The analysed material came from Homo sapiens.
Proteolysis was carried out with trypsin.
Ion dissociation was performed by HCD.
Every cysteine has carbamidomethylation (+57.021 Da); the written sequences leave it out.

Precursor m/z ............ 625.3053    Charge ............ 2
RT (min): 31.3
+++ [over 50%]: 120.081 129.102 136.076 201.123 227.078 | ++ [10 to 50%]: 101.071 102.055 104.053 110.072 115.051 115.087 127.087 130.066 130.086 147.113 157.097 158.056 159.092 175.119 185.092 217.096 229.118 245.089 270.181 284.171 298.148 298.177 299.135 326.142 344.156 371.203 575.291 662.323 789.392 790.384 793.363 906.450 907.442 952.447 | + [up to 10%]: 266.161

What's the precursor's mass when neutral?
Taking the proton mass 1.00728 off the m/z and then multiplying by 2 gives 1248.596 Da.

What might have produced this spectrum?
(carb)-NSVLMSGFSHK (99%)

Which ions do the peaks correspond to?
ion	m/z
imm. F	120.08
y1-H2O	129.10
b2-H2O	227.08
imm. H	110.07
b2	245.09
y1	147.11
b3-H2O	326.14
b3	344.16
y1-NH3	130.09
y7	793.36
y8	906.45
y6	662.32
b1	158.06
y2	284.17
a2	217.10
imm. M	104.05
y3	371.20
y5	575.29
y2-H2O	266.16